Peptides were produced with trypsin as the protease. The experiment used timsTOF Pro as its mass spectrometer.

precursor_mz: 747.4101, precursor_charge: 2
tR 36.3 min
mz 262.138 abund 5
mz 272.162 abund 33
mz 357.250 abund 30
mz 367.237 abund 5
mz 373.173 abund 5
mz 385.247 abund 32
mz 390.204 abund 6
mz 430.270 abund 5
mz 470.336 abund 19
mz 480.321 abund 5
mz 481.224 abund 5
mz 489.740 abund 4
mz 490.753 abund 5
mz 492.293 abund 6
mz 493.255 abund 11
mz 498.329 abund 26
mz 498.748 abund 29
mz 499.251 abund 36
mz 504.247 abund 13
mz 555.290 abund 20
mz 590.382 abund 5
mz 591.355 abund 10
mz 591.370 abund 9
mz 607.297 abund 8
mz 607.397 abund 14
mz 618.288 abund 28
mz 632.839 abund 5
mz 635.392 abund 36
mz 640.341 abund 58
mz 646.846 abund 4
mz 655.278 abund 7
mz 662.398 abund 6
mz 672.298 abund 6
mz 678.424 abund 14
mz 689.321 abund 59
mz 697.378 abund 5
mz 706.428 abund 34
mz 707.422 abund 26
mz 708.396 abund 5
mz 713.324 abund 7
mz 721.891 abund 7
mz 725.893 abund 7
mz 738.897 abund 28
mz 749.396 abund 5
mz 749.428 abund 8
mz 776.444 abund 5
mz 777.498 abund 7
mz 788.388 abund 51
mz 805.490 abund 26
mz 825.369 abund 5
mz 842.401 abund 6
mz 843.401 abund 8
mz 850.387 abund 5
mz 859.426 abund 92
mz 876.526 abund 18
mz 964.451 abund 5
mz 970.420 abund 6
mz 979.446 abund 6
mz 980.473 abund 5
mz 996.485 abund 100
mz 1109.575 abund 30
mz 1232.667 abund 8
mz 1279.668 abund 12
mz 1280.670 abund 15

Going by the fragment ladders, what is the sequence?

The precursor has m/z 747.4101 and charge 2+, which gives a neutral mass of 1492.806 Da.

y series, C-terminal residue first, counted from water plus a proton (19.018):
y2 262.138: +243.120 = a gap that fits D + K, or G + W, or R + S (order open)
y3 390.204: +128.066 = Q
y4 504.247: +114.043 = N
y5 618.288: +114.041 = N
y6 689.321: +71.033 = A
y7 788.388: +99.067 = V
y8 859.426: +71.038 = A
y9 996.485: +137.059 = H
y10 1109.575: +113.090 = L/I
y12 1279.668: +170.093 = a gap that fits A + V, or G + L/I (order open)
Step from the last y ion to MH+: 214.14 = a gap that fits L/I + T (order open)

b ladder as read from the N-terminus, with a proton (1.007) as the base:
b(n) 272.162: +271.155 = residues left unassigned
b(n) 385.247: +113.085 = L/I
b(n) 498.329: +113.082 = L/I
b(n) 635.392: +137.063 = H
b(n) 706.428: +71.036 = A
b(n) 805.490: +99.062 = V
b(n) 876.526: +71.036 = A
b(n) 1232.667: +356.141 = residues left unassigned
Gap between the last b ion and the whole peptide (MH+, less water): 243.14 = a gap that fits D + K, or R + S (order open)

b 272.162 plus y 1279.668 differs from the neutral mass plus two protons by 57.01 = G

Combined: (214.14 Da)GLLHAVANNQ(243.120 Da). These steps give only the mass of each gap. Mass does not tell L from I, so L stands for either.

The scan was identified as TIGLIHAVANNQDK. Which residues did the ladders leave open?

Gap 214.14 -> TI (214.132)
Gap 243.120 -> DK (243.122)
Calculated mass 1492.800 Da; observed 1492.806 Da.

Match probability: 0.99
Peak annotations: 262.138 y_2, 272.162 b_3, 357.250 a_4, 367.237 b_4-H2O, 373.173 y_3-NH3, 385.247 b_4, 390.204 y_3, 470.336 a_5, 480.321 b_5-H2O, 489.740 y_9-H2O++, 498.329 b_5, 498.748 y_9++, 499.251 y_9++ M+1, 504.247 y_4, 555.290 y_10++, 607.397 a_6, 618.288 y_5, 635.392 b_6, 640.341 y_12++, 672.298 y_6-NH3, 689.321 y_6, 706.428 b_7, 738.897 precursor-NH3++, 777.498 a_8, 788.388 y_7, 805.490 b_8, 842.401 y_8-NH3, 859.426 y_8, 876.526 b_9, 979.446 y_9-NH3, 996.485 y_9, 1109.575 y_10, 1232.667 b_12, 1279.668 y_12, 1280.670 y_12 M+1